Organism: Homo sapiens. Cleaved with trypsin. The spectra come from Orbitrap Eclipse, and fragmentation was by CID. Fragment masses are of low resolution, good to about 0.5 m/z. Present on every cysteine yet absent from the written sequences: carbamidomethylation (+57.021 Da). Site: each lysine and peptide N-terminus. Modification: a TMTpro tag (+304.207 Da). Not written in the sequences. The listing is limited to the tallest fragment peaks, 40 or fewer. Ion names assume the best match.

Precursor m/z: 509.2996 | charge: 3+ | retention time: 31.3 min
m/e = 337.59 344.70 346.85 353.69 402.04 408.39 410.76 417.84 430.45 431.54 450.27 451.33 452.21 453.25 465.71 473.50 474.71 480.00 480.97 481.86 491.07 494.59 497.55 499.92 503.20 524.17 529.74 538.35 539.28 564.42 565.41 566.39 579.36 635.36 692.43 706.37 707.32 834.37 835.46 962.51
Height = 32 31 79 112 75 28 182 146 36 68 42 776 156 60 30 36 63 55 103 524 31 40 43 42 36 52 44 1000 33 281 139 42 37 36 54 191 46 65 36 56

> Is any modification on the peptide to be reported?
No.

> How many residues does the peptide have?
The peptide has 8 residues.

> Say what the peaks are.
538.35  b7 2+
451.33  y1
481.86  b6 2+
564.42  y2
706.37  b4
410.76  y4 2+
452.21  y1 isotope
417.84  b5 2+
565.41  y2 isotope
353.69  b4 2+
834.37  b5
962.51  b6
692.43  y3
707.32  b4 isotope
635.36  b3
835.46  b5 isotope
344.70  b4-H2O 2+

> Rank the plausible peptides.
DNTAQQIK (99%)